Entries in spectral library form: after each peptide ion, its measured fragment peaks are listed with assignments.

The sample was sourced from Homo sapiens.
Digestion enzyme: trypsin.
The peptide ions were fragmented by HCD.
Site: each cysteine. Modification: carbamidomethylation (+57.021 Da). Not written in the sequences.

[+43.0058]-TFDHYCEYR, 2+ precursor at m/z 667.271
<pre>
101.071  3
110.071  100 immonium H
112.087  6 immonium R-NH3
116.071  4
117.066  3 a1
120.081  60 immonium F
129.102  15
130.086  5
136.075  20 immonium Y
145.060  10 b1
147.113  14
156.076  4
157.108  3 y1-H2O
158.092  16 y1-NH3
169.133  8
175.119  46 y1
197.128  10
215.139  6
221.128  37
225.098  15 DH-CO internal
225.171  5
226.118  3
235.082  3
236.066  5
243.133  5
247.107  6
249.123  4
253.093  23 DH internal
260.197  4
263.102  4 FD internal
273.134  12 HY-CO internal
274.118  7 b2-H2O
288.203  6
290.081  3 CE internal
301.129  10 HY internal
310.212  4
321.155  12 y2-NH3
324.102  4 YC internal
338.182  55 y2
364.150  6
400.161  4 FDH internal
416.155  5 DHY internal
453.143  9 YCE internal
467.224  7 y3
473.212  7
501.209  7
503.259  3
516.218  4 a4
520.290  11
527.187  6
544.215  4 b4
590.205  5 HYCE internal
610.228  6 y4-NH3
627.254  50 y4
650.330  12
664.268  4
773.291  4 y5-NH3
790.318  85 y5
796.466  11
895.535  6
927.377  37 y6
977.453  3
1008.620  5
1042.403  21 y7
</pre>
How sure: very strong

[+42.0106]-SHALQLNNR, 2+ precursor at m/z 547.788
<pre>
109.332  1
110.071  13 immonium H
113.166  2
120.080  2
123.934  1
129.102  3
166.060  4
175.119  4 y1
181.108  4 HA-CO internal
191.093  13
193.231  1
195.756  2
203.092  5
208.071  8
209.103  9 HA internal
211.592  1
219.087  4
221.103  23
231.913  1
237.098  5
239.113  8 a2
245.252  1
249.098  39 b2-H2O
267.108  18 b2
289.164  2 y2
292.143  2
320.135  13 b3-H2O
322.189  2 HAL internal
338.145  11 b3
341.268  2
379.423  2
386.175  3 y3-NH3
403.204  5 y3
433.217  3 b4-H2O
433.760  2
461.268  2
474.751  2 y8-NH3 2+
483.267  25 y8 2+
500.260  4
508.478  1
516.287  9 y4
529.772  2
538.781  19 precursor-H2O 2+
561.270  2
627.316  4 y5-NH3
644.347  26 y5
740.403  2 y6-NH3
757.430  45 y6
811.443  5 y7-NH3
828.466  100 y7
</pre>
How sure: very strong

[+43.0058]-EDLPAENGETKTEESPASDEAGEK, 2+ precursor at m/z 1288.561
<pre>
115.321  6
116.052  6
128.398  6
129.103  12 y1-H2O
147.113  8 y1
169.097  8 PA internal
173.056  12 b1
177.506  7
209.718  6
212.103  7
245.077  11 DE internal
258.146  9 y2-H2O
262.741  6
282.144  7
288.083  38 b2
298.140  36 PAE internal
306.091  23
333.177  15 y3
366.017  7
374.558  7
401.167  10 b3
404.214  15 y4
412.183  15 PAEN internal
464.419  8
471.717  6
533.257  27 y5
538.298  13
598.246  8 PAENGE internal
648.287  10 y6
735.314  14 y7
746.881  10
769.421  11
806.355  8 y8
827.388  10
903.406  82 y9
919.500  11
929.556  7
990.438  37 y10
1004.947  9
1079.477  14 y21-H2O 2+
1088.480  100 y21 2+
1119.477  12 y11
1145.018  24 y22 2+
1145.531  41
1202.532  14 y23 2+
1248.524  10 y12
1258.545  11
1267.054  31
1271.553  11
1280.048  77 precursor-NH3 2+
1329.633  8
1349.572  34 y13
1382.354  7
1477.670  9 y14
1578.708  11 y15
1640.806  7
1644.814  7
1673.327  7
1762.446  7
1764.758  8 y17
1845.314  8
1878.826  11 y18
2451.085  7
2594.697  8
</pre>
How sure: very strong

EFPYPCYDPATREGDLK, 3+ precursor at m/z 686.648
<pre>
101.071  5
102.055  11 a1
115.087  11
120.081  47 immonium F
129.102  34 y1-H2O
130.065  15
130.086  16 y1-NH3
136.076  25 immonium Y
147.113  38 y1
159.092  8
167.081  6
169.097  7 PA internal
186.091  8
197.128  5
204.102  6
205.082  6
209.883  5
230.096  27 PC-CO internal
231.113  33
233.128  100 PY-CO internal
242.187  5 y2-H2O
249.123  70 a2
251.102  5
258.091  55 PC internal
259.108  6 b2-H2O
260.197  54 y2
261.123  29 PY internal
266.150  5
277.118  21 b2
296.106  6
343.234  20
356.160  15 b3-H2O
394.245  6
421.154  15 YPC internal
439.128  14 CYD internal
493.767  26 y9 2+
507.904  14
536.181  63 PCYD internal
610.391  8
631.759  29
633.315  5
688.302  6
699.244  6
712.828  21 y12 2+
727.338  43
752.350  8 y13-H2O 2+
761.354  78 y13 2+
818.436  5 y7
840.419  4
842.365  5 b14 2+
842.886  9 y14 2+
858.432  15
889.473  4 y8
968.514  7 y9-H2O
969.507  7 y9-NH3
986.527  100 y9
1005.425  9
1039.514  5
1101.551  13 y10
1165.461  8
1262.512  26
1264.620  17 y11
1424.646  7 y12
1521.706  7 y13
</pre>
How sure: very strong